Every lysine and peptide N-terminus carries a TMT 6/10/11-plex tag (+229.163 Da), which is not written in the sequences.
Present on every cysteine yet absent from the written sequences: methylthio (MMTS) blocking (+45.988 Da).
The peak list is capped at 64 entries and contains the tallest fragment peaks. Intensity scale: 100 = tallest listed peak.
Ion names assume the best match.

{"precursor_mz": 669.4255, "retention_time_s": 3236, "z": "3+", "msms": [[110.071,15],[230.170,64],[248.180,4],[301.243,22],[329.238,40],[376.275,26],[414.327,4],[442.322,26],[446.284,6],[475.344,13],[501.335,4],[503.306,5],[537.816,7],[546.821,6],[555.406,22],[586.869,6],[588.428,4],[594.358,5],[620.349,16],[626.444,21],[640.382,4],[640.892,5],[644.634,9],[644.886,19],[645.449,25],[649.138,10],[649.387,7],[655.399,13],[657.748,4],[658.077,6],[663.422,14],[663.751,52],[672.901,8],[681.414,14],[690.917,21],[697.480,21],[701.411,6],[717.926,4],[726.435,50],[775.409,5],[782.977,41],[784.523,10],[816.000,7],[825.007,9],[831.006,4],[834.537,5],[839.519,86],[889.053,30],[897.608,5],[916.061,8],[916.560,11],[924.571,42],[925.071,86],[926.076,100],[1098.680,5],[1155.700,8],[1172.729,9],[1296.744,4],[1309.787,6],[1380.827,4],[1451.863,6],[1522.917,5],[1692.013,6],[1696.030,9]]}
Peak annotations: Imm-H 110.071; intact tag 230.170; a1 301.243; b1 329.238; y1 376.275; a2 414.327; b2 442.322; b7²⁺ 446.284; y2 475.344; y7²⁺ 501.335; b8²⁺ 503.306; b9-H2O²⁺ 537.816; b9²⁺ 546.821; b3 555.406; y9²⁺ 586.869; y3 588.428; b10-H2O²⁺ 594.358; b4 626.444; y4 645.449; y10²⁺ 655.399; parent-H2O³⁺ 663.422; parent-NH3³⁺ 663.751; b11-NH3²⁺ 672.901; b11²⁺ 681.414; y11²⁺ 690.917; b5 697.480; b12-NH3²⁺ 701.411; y12-NH3²⁺ 717.926; y12²⁺ 726.435; y13²⁺ 782.977; y5-NH3 784.523; b14²⁺ 816.000; y14-NH3²⁺ 831.006; b6 834.537; y14²⁺ 839.519; y6-NH3 897.608; y8-NH3 1098.680; y9-NH3 1155.700; y9 1172.729; y10 1309.787; y11 1380.827; y12 1451.863
Shortlist:
1. VLIAAHGNSLRGIVK [0.99]
Modifications: only the fixed ones | Theoretical neutral mass: 2005.2566 Da | Intensity explained: 64% | Bond coverage: 13 of 14 | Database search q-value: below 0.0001 | Order not fixed by the main ion series: L10-R11

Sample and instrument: Species sampled: Mus musculus. Experimental condition: strain: C57BL/6J; material: quadriceps muscle; extract: TiO2 phosphopeptide enrichment (acetyl-lysine flow-through); sex: female; mixed groups: young, aged, aged + Corylin, pooled reference. Proteolytic enzyme: trypsin. The measurements were made on Orbitrap Fusion Lumos.